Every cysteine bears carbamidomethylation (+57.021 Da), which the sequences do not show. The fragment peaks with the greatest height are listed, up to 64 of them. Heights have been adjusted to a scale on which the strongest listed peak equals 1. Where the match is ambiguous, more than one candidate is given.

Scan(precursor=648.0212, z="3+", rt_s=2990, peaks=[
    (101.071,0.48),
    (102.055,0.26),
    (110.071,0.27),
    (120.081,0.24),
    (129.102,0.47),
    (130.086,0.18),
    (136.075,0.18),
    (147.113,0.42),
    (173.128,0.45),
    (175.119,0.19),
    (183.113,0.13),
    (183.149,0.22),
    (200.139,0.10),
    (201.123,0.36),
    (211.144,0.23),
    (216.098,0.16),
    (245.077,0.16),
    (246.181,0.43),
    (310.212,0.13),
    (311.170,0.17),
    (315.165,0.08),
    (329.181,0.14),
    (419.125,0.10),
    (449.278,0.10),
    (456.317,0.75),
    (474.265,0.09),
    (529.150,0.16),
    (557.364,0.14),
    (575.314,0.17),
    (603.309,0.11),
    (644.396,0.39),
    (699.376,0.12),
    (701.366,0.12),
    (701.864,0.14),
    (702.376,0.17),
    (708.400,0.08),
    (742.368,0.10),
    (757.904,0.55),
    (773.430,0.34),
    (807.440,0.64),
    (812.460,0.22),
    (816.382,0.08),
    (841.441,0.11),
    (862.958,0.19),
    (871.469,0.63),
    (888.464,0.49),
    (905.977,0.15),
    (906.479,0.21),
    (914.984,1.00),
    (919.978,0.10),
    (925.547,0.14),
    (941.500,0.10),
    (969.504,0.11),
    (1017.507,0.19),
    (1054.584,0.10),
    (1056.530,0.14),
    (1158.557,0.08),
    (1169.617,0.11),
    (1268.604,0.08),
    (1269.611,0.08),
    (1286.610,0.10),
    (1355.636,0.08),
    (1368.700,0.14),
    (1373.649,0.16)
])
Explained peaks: Q immonium = 101.071; E immonium = 102.055; y1-H2O = 129.102; y1-NH3 = 130.086; y1 = 147.113; a2 = 173.128; b2-H2O = 183.113; PI-CO internal = 183.149; b2 = 201.123; PI internal = 211.144; SQ internal = 216.098; ED internal = 245.077; y2 = 246.181; PIV internal = 310.212; b3-H2O = 311.170; SQV internal = 315.165; b3 = 329.181; y4 = 456.317; y5 = 557.364; y6 = 644.396; y12^2 = 701.366; y12^2 M+1 = 701.864; y13^2 = 757.904; y14^2 = 807.440; b7 = 812.460; y15-NH3^2 = 862.958; y15^2 = 871.469; y8 = 888.464; y16-H2O^2 = 905.977; y16-NH3^2 = 906.479; y16^2 = 914.984; b8 = 925.547; y9 = 1017.507; b9 = 1054.584; b10 = 1169.617
Match: LSQVLRDLEDESTPIVK
Probability correct: 99%
Mods: none
Formula: C84H144N22O30
Calculated monoisotopic mass: 1941.0419 Da
Explained intensity: 73%
Bond coverage: 14 of 16
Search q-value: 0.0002
Protein: Endoplasmic reticulum transmembrane helix translocase (ATP13A1, Q9HD20)
Residues: 934-950
Residues the ladder does not order: R6-D7, P14-I15

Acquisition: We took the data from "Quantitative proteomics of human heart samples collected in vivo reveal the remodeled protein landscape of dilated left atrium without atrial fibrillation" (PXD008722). Taxon: Homo sapiens. Enzyme: trypsin. Instrument used: Q Exactive. Fragmentation used: HCD.